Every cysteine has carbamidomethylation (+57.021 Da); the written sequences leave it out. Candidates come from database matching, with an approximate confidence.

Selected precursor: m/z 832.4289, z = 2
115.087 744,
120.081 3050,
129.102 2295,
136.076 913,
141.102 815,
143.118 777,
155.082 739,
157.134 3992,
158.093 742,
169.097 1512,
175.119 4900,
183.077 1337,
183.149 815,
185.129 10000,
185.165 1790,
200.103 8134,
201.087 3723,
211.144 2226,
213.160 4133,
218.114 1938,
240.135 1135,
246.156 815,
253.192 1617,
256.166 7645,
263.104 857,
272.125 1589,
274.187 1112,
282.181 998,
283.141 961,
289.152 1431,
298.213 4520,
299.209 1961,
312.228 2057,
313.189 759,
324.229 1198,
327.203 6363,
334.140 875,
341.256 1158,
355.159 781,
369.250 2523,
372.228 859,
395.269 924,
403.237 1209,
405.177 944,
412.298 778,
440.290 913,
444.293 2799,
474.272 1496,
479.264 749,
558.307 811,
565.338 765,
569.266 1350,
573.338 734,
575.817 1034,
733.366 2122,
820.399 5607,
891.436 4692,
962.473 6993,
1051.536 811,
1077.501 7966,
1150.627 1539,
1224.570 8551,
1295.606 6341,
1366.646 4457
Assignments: y1 175.119; y2 274.187; y4 444.293; y5 573.338; y6 733.366; y7 820.399; y8 891.436; y9 962.473; y10 1077.501; y11 1224.570; y12 1295.606; y13 1366.646; b2 185.129; b3 298.213; b4 369.250; b5 440.290; y1-NH3 158.093; a2 157.134; a4 341.256; int(LV-CO) 185.165; int(LV) 213.160; int(AIA) 256.166; int(FD) 263.104; int(AIAA) 327.203; int(AFD) 334.140; int(IAAF) 403.237; int(AAFD) 405.177; immonium F 120.081
Peptide call: LAIAAFDAASCEGLVR
Confidence in the match: almost certain
Elemental formula: C72H118N20O23S
Calculated monoisotopic mass: 1662.8399 Da
Precursor error: +2.0 ppm
Bond coverage: 13 of 15
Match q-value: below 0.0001
Residues the ladder does not order: L1-A2, G13-L14

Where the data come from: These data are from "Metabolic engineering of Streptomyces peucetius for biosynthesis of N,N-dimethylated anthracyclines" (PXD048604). Species of origin: Streptomyces peucetius subsp. caesius. The protease used was trypsin. Instrument: Q Exactive HF; fragmentation: HCD.